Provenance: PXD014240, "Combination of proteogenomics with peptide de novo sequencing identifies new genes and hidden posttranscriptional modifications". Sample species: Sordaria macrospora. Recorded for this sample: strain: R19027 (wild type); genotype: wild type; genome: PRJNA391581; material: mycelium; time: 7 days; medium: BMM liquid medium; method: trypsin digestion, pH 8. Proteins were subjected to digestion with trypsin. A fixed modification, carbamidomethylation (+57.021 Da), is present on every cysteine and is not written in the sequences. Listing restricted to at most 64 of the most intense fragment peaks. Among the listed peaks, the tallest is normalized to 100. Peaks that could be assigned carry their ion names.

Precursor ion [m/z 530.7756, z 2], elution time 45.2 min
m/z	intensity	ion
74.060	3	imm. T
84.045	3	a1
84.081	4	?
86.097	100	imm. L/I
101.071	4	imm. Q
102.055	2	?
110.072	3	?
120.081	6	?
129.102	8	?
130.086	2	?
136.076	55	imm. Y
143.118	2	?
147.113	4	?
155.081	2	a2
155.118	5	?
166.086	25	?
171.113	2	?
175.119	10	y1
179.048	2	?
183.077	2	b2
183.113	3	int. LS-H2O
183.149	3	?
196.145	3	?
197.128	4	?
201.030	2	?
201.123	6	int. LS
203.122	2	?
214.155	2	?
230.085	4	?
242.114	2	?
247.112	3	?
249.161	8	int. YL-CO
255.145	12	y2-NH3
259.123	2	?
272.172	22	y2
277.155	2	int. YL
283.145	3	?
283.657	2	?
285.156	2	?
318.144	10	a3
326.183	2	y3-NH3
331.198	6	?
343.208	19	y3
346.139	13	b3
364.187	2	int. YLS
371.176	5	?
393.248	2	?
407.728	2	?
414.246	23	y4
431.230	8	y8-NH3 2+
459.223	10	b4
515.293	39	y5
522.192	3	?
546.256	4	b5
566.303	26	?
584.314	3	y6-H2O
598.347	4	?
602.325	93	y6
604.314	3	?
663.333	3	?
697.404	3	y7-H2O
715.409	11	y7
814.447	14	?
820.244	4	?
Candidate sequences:
1. (pyro)-QAYLSTAAPR (confident)
Monoisotopic mass: 1059.5349 Da | Precursor neutral mass: 1059.537 Da | Order taken from the database: Q1-A2